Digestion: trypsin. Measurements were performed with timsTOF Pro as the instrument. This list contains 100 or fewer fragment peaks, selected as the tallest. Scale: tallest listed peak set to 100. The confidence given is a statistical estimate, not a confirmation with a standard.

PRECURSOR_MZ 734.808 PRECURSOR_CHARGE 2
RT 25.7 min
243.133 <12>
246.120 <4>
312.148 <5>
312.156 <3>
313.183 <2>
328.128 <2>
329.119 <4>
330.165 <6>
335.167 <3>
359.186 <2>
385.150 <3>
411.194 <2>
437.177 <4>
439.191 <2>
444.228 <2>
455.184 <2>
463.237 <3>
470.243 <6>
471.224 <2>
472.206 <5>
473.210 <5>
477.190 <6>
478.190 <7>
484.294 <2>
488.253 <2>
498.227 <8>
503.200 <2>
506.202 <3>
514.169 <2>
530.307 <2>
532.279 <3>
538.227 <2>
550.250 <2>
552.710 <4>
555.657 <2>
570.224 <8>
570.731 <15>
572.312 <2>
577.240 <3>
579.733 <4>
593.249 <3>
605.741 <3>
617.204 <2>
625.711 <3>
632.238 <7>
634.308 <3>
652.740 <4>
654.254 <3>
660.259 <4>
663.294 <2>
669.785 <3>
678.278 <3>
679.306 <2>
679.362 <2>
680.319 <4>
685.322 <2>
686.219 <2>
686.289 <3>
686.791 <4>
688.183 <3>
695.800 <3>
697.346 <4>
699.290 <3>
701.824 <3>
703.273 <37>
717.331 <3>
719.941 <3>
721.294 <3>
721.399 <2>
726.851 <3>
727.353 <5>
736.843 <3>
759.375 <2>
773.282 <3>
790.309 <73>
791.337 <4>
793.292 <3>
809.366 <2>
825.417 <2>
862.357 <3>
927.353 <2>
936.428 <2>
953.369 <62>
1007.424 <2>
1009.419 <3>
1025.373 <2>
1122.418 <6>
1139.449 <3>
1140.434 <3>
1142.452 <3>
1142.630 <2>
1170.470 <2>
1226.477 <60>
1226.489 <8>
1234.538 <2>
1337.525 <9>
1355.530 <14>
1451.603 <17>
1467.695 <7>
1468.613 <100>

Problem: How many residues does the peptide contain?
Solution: A total of 11 residues.

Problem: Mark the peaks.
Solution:
b2	243.133
b3-H2O	312.156
b3	330.165
int(SWY)	437.177
y3-NH3	455.184
y3	472.206
y7²⁺	477.190
b4-H2O	498.227
y8²⁺	570.224
y4	632.238
b5	679.306
y5	703.273
y6-NH3	773.282
y6	790.309
y7	953.369
y8-NH3	1122.418
y8	1139.449
y9	1226.477
y10-H2O	1337.525
y10	1355.530
p	1468.613

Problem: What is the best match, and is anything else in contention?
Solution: IESWYSAC(cam)C(cam)HR
How sure: 99%

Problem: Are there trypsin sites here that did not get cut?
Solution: Missed sites: 0.

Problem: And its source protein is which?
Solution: Extracellular matrix protein 1b (A0A8C7LMD5, Oncorhynchus mykiss), residues 185 to 195 (other genes whose proteins hold it: 3).

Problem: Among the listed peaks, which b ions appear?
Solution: b2, b3 and b5.